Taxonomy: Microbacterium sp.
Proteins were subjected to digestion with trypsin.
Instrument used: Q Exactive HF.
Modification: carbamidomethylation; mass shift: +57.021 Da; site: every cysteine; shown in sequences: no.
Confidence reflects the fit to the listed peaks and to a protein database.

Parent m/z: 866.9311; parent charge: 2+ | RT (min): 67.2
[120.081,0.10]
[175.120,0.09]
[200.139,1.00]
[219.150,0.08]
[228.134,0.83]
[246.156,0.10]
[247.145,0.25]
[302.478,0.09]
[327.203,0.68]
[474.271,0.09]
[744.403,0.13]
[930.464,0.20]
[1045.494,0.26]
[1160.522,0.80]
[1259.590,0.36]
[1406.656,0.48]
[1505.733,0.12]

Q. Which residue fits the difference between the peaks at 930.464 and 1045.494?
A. Here the gap is 115.030, a match for aspartate (D) with its residue mass of 115.027.

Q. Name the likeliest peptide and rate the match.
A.
- NIVFVN(deam)DADAAGVAEAR, 99%

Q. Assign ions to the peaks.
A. 120.081 [Imm-F]; 175.120 [y1]; 200.139 [a2]; 219.150 [internal VF-CO]; 228.134 [b2]; 246.156 [y2]; 247.145 [internal VF]; 327.203 [b3]; 474.271 [b4]; 744.403 [y8]; 930.464 [y10]; 1045.494 [y11]; 1160.522 [y12]; 1259.590 [y13]; 1406.656 [y14]; 1505.733 [y15]

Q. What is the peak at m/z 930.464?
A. The ion y10 accounts for m/z 930.464: the last 10 residues (ADAAGVAEAR), charge 1+.

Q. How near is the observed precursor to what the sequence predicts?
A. The deviation from the calculated m/z of 866.9287 is +2.8 ppm.

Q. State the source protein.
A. ROK family protein (PWF71_07580, A0AAJ6AQN5, Microbacterium maritypicum), residues 103 to 119 (shared; other genes: 2).

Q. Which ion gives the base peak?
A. At m/z 200.139: a2, corresponding to the first 2 residues (NI), charge 1+, minus CO.